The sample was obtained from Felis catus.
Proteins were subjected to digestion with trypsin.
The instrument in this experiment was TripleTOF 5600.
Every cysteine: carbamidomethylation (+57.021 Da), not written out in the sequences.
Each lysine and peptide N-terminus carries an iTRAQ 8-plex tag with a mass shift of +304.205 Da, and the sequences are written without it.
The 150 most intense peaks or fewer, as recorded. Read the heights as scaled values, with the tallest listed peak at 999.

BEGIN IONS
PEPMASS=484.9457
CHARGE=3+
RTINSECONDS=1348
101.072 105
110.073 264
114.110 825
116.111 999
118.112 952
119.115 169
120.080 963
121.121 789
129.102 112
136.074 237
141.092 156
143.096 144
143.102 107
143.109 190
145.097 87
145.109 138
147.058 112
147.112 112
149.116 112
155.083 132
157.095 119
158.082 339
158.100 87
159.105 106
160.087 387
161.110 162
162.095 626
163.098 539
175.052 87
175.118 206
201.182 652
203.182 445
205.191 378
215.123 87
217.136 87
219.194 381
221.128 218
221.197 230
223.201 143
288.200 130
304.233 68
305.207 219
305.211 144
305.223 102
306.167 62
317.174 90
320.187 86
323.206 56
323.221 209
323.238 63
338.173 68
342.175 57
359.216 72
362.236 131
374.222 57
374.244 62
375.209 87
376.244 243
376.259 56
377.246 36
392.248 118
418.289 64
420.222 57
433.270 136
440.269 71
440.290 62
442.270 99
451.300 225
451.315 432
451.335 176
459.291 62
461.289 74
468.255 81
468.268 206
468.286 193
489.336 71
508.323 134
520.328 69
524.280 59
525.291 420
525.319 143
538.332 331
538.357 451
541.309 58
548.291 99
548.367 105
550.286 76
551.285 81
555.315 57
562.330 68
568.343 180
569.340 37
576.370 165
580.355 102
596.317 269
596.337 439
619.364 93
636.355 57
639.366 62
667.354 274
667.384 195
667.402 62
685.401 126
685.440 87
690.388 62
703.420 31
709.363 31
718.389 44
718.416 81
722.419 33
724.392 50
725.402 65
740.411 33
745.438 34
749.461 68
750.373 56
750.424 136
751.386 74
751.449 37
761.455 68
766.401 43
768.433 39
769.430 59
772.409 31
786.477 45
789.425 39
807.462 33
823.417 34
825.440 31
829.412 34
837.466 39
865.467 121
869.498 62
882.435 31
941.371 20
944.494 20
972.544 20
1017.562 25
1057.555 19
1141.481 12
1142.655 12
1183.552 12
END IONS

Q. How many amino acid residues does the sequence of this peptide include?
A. Number of residues: 8.

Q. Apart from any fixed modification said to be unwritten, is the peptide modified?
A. No, there is none to report.

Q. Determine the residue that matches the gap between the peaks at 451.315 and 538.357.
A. The peaks are 87.042 apart, matching serine (S) with residue mass 87.032.

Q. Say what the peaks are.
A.
* 451.315 = y1
* 538.357 = y2
* 786.477 = y4
* 468.268 = b1
* 525.291 = b2
* 596.337 = b3
* 667.384 = b4
* 768.433 = b5
* 667.402 = y3-H2O
* 769.430 = y4-NH3
* 440.290 = a1
* 568.343 = a3
* 136.074 = imm Y
* 305.211 = cleaved tag
* 114.110 = reporter ion
* 116.111 = reporter ion
* 118.112 = reporter ion
* 119.115 = reporter ion
* 121.121 = reporter ion

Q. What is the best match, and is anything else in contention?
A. YGAATFSK
Probability correct: 98%
Alternative assignments: none

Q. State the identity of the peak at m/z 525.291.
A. mz=525.291; ion=b2; description=the first 2 residues (YG), charge 1+

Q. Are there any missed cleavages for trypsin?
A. No, none.

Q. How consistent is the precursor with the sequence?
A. A theoretical m/z of 484.9484 puts the error at -5.6 ppm.